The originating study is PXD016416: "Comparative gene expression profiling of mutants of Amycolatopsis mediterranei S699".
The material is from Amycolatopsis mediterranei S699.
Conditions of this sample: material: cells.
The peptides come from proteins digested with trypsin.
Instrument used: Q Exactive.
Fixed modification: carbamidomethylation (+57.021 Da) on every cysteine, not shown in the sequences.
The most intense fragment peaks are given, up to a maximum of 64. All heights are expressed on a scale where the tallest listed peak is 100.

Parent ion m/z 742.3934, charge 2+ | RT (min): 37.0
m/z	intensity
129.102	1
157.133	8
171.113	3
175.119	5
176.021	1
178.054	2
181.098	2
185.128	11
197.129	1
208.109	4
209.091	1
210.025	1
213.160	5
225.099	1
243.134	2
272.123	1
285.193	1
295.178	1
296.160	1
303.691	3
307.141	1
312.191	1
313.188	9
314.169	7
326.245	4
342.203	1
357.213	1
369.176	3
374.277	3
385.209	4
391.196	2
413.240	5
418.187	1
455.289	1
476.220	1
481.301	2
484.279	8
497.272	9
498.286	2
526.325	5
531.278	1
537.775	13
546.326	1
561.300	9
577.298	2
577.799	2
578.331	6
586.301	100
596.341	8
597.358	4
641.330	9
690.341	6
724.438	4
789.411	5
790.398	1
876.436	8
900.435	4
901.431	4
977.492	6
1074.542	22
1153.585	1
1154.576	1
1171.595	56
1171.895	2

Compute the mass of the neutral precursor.
That works out to 1482.772 Da: (m/z − 1.00728) × 2.

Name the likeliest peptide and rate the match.
LAQPPTSVEGLSER
Confidence in the match: confident

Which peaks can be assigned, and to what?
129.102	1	none
157.133	8	a(2)
171.113	3	int. GL
175.119	5	y(1)
176.021	1	none
178.054	2	none
181.098	2	none
185.128	11	b(2)
197.129	1	none
208.109	4	none
209.091	1	none
210.025	1	none
213.160	5	none
225.099	1	none
243.134	2	none
272.123	1	none
285.193	1	a(3)
295.178	1	b(3)-18
296.160	1	b(3)-17
303.691	3	none
307.141	1	none
312.191	1	none
313.188	9	b(3)
314.169	7	none
326.245	4	none
342.203	1	none
357.213	1	none
369.176	3	none
374.277	3	none
385.209	4	int. PTSV
391.196	2	y(3)
413.240	5	none
418.187	1	none
455.289	1	none
476.220	1	none
481.301	2	none
484.279	8	none
497.272	9	none
498.286	2	none
526.325	5	none
531.278	1	none
537.775	13	y(10)^2
546.326	1	none
561.300	9	y(5)
577.298	2	y(11)-18^2
577.799	2	y(11)-18^2 M+1
578.331	6	none
586.301	100	y(11)^2
596.341	8	none
597.358	4	none
641.330	9	y(12)-18^2
690.341	6	y(6)
724.438	4	none
789.411	5	y(7)
790.398	1	none
876.436	8	y(8)
900.435	4	none
901.431	4	none
977.492	6	y(9)
1074.542	22	y(10)
1153.585	1	y(11)-18
1154.576	1	y(11)-17
1171.595	56	y(11)
1171.895	2	none